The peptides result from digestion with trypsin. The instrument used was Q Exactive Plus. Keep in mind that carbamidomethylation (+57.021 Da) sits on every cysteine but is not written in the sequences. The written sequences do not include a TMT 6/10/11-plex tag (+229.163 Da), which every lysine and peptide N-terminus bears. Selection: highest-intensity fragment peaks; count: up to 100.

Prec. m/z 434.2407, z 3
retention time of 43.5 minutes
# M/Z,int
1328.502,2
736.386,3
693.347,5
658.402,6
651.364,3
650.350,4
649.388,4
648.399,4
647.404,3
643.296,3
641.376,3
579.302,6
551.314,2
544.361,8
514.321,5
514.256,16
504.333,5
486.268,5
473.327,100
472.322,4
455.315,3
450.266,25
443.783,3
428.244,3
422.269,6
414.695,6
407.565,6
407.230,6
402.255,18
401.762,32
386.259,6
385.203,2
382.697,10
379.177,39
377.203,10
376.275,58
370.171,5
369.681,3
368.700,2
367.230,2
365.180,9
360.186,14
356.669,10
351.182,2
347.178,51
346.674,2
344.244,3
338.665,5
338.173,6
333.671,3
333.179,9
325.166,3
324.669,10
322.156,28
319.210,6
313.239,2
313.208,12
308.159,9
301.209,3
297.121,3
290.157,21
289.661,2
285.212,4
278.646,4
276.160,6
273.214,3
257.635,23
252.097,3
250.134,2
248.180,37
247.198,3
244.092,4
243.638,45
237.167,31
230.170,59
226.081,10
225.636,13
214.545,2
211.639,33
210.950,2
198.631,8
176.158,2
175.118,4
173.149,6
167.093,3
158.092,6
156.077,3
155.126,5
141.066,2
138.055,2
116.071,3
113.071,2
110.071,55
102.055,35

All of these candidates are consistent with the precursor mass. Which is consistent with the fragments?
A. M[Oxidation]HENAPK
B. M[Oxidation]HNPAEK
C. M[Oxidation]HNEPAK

A, peptide M[Oxidation]HENAPK. For the b and y ions, the match counts are 12 for A, 4 for B and 6 for C.

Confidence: 99%
Ion assignments: immonium E 102.055, immonium H 110.071, whole tag 230.170, y2^2 237.167, b2^2 257.635, b3^2 322.156, b4-H2O^2 370.171, y1 376.275, b1 377.203, b4^2 379.177, b5^2 414.695, b2-CH4SO 450.266, y2-H2O 455.315, y2 473.327, a2 486.268, b2 514.256, y3 544.361, b3-CH4SO 579.302, y4-NH3 641.376, b3 643.296, y4 658.402, b4-CH4SO 693.347